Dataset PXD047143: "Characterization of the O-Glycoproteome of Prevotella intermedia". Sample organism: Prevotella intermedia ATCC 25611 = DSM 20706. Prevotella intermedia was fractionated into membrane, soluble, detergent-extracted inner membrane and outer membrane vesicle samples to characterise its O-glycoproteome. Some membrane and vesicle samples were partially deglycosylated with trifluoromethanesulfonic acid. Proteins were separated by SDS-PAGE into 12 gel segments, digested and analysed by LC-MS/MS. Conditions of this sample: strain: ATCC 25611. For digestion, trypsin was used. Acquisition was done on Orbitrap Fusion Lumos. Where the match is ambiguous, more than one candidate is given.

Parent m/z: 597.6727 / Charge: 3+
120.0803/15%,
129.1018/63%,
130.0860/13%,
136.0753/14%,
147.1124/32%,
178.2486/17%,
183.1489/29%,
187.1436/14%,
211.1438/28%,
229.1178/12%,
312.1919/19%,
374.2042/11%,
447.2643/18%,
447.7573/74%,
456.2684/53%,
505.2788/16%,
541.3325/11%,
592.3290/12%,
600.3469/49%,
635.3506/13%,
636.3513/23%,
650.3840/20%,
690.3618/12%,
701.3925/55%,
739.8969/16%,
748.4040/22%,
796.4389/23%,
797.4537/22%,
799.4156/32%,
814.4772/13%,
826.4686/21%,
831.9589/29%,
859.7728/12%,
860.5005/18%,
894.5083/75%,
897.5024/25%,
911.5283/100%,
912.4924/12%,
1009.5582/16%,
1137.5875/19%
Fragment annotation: {"imm(F)": 120.0803, "y1-18": 129.1018, "y1-17": 130.0860, "y1": 147.1124, "y7(2+)": 447.7573, "b5": 541.3325, "y5": 650.3840, "y12(2+)": 690.3618, "y13(2+)": 739.8969, "int. PFKEFV": 748.4040, "y14(2+)": 796.4389, "y6": 797.4537, "b8": 826.4686, "y15(2+)": 831.9589, "y7": 894.5083, "b9": 897.5024, "y10": 1137.5875}
Candidate: KALVELDGAPFKEFVK (confidence 99%)
Elemental formula: C85H135N19O23
Monoisotopic mass: 1789.9978 Da
Explained intensity: 46%
Species: Prevotella intermedia
Neutral mass: 1789.996 Da
Order not fixed by the main ion series: D7-G8, K12-V15